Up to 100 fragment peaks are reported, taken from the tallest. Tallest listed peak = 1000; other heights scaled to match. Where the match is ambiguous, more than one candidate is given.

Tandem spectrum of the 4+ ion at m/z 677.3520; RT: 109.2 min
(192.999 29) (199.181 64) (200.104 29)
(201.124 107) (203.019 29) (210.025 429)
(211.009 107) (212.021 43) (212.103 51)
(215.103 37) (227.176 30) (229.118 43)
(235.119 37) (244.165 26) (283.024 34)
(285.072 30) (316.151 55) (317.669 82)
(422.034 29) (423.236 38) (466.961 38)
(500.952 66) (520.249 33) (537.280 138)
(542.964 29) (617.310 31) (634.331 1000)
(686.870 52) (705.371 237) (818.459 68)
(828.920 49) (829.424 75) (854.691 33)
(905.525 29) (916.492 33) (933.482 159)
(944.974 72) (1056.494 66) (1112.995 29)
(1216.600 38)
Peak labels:
m/z 423.24: y3 +FTR
m/z 537.28: y4 +N
m/z 634.33: y5 +P
m/z 317.67: y5^2
m/z 705.37: y6 +A
m/z 818.46: y7 +I
m/z 933.48: y8 +D
m/z 227.18: b2 +IL
m/z 905.53: b10
m/z 944.97: b19^2
m/z 520.25: y4-17
m/z 617.31: y5-17
m/z 828.92: b17-18^2
m/z 199.18: a2
m/z 201.12: internal TV
m/z 212.10: internal PN
m/z 215.10: internal VD
m/z 229.12: internal DI
m/z 316.15: internal TVD
m/z 829.42: b17-18^2+i
Rank 1: ILGSHGAGLVNHQSMATVDIAPNFTR
Probability correct: 0.90
Mods: none | Elemental formula: C117H188N36O36S | Monoisotopic mass: 2705.3708 Da | Error: +3.0 ppm | Share of listed intensity explained: 67% | Backbone bonds with an ion: 8 of 25 | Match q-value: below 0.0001 | Protein: Uncharacterized protein (LtaPh_2706400, A0A640KK59) | Location: 41-66 | Protein's organism: Leishmania tarentolae | Observed mass: 2705.379 Da | Order not fixed by the main ion series: G3-V10, N11-V18, F24-R26

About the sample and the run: Species in the dataset: Leishmania tarentolae and Trypanosoma cruzi cruzi. Enzyme: trypsin. Acquisition was done on Q Exactive.